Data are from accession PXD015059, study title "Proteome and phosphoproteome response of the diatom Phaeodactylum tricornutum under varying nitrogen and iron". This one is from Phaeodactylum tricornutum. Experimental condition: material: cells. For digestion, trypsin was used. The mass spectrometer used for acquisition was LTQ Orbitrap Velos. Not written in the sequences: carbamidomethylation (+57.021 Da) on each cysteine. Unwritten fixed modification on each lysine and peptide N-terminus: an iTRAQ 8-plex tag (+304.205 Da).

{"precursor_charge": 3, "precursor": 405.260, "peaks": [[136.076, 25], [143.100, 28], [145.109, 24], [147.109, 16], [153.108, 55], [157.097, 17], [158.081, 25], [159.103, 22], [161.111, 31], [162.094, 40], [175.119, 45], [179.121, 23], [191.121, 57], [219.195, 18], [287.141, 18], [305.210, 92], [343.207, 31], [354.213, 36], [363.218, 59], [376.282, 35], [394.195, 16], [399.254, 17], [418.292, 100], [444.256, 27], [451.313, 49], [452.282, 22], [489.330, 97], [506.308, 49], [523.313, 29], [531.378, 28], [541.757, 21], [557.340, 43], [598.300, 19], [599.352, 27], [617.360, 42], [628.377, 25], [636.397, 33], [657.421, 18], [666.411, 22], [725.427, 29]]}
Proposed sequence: LAPALTPAR
Probability: 99%
Runners-up: none found
Molecular formula: C48[13C]7H96N15[15N]O14
Monoisotopic mass: 1212.7497 Da
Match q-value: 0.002
Source protein: Uncharacterized protein (PHATRDRAFT_42758, B7FPF6)
Protein positions: 462-470
Precursor neutral mass: 1212.758 Da
Order not fixed by the main ion series: P7-A8
Fragment matches: 175.119 = y1+, 305.210 = tag ion, 343.207 = y3+, 354.213 = y7-H2O++, 363.218 = y7++, 399.254 = p-H2O+++, 418.292 = b1+, 444.256 = y4+, 489.330 = b2+, 557.340 = y5+, 628.377 = y6+, 657.421 = b4+, 725.427 = y7+